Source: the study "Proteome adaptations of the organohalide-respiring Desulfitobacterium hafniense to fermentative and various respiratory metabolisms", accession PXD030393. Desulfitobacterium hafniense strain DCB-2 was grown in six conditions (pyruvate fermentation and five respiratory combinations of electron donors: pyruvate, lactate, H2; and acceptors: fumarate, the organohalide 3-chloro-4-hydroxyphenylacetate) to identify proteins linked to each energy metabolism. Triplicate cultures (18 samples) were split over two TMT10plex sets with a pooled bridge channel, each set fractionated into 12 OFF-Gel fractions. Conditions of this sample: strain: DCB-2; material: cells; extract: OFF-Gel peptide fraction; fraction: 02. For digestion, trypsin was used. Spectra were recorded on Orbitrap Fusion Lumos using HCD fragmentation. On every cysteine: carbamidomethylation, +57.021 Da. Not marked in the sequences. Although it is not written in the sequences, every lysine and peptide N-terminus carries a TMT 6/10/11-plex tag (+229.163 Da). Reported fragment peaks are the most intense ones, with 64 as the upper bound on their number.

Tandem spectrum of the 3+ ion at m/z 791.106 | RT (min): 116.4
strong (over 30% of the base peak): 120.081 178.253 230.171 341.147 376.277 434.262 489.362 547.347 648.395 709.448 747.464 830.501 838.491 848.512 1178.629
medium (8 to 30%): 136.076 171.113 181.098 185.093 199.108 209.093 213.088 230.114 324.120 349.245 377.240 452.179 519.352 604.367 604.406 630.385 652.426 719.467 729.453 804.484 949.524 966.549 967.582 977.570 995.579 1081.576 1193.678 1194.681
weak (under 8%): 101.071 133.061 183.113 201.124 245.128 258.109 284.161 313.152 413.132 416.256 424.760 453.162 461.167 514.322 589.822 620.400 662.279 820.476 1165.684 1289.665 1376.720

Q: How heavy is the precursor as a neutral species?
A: 2370.296 Da, where the mass equals 3 times (m/z − 1.00728).

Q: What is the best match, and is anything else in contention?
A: FGITVTFPTPDQEGYLK
Confidence: almost certain

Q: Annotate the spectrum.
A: imm(Q) (101.071), imm(F) (120.081), imm(Y) (136.076), internal GI (171.113), internal PT-H2O (181.098), internal TV-H2O (183.113), internal PD-CO (185.093), internal PT (199.108), internal TV (201.124), internal PD (213.088), internal QE-CO (230.114), whole tag (230.171), internal FP (245.128), internal QE (258.109), internal PDQ (341.147), a1 (349.245), y1 (376.277), b1 (377.240), b2-H2O (416.256), b2 (434.262), y2 (489.362), a3 (519.352), b3 (547.347), y8(2+) (589.822), a4 (620.400), b4-H2O (630.385), b4 (648.395), y3 (652.426), y4 (709.448), a5 (719.467), b5-H2O (729.453), b5 (747.464), y5-H2O (820.476), b6-H2O (830.501), y5 (838.491), b6 (848.512), y6-NH3 (949.524), y6 (966.549), a7 (967.582), b7-H2O (977.570), b7 (995.579), y7 (1081.576), a9 (1165.684), y8 (1178.629), b9 (1193.678), b9 M+1 (1194.681)

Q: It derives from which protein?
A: AAA+ ATPase domain-containing protein (Dhaf_3284, B8G2F2), residues 389 to 405.